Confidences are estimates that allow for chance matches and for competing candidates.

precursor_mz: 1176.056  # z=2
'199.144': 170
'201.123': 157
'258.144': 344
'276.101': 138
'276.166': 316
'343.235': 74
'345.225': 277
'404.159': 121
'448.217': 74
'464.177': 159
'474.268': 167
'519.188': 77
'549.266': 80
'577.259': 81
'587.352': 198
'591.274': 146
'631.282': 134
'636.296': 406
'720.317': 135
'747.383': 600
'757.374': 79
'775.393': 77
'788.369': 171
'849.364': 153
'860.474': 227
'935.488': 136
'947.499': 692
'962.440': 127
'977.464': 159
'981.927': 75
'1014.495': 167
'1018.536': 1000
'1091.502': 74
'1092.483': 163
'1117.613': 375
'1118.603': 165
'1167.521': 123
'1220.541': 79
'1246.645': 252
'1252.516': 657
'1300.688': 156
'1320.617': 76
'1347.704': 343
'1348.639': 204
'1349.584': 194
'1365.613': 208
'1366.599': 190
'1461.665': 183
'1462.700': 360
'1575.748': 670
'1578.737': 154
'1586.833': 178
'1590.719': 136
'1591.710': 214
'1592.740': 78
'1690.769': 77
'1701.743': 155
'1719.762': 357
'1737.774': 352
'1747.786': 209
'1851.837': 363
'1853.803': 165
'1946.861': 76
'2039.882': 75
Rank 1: SIGLQNC(cam)DDTEVASLC(cam)LEGIR picked at isotope +1
How sure: 85%
Not ruled out: anything else - 15%
Modified residues: carbamidomethylation on C7 and carbamidomethylation on C16
Chemical formula: C95H160N28O37S2
Calculated mass: 2349.0941 Da
Source protein: Brefeldin A-inhibited guanine nucleotide-exchange protein 2 (ARFGEF2, Q9Y6D5)
Location: 906-926
Species: Homo sapiens
Observed mass: 2350.097 Da (M+1 peak)
Peak annotations: 201.123 [b2], 258.144 [b3], 345.225 [y3], 474.268 [y4], 587.352 [y5], 747.383 [y6], 860.474 [y7], 947.499 [y8], 981.927 [y17-NH3^2], 1018.536 [y9], 1117.613 [y10], 1246.645 [y11], 1347.704 [y12], 1462.700 [y13], 1719.762 [y15-H2O], 1737.774 [y15], 1851.837 [y16]

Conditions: The sample under study is from Homo sapiens. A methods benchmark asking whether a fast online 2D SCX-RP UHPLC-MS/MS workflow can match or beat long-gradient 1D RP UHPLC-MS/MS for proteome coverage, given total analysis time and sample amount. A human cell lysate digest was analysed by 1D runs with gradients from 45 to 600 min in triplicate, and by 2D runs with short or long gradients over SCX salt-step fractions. Sample details: run type: fraction series; material: cell lysate tryptic digest; method: 2D SCX-RP UHPLC-MS/MS, long gradients; fraction: SCX 10 mM salt step. For these spectra the fragmentation method was HCD.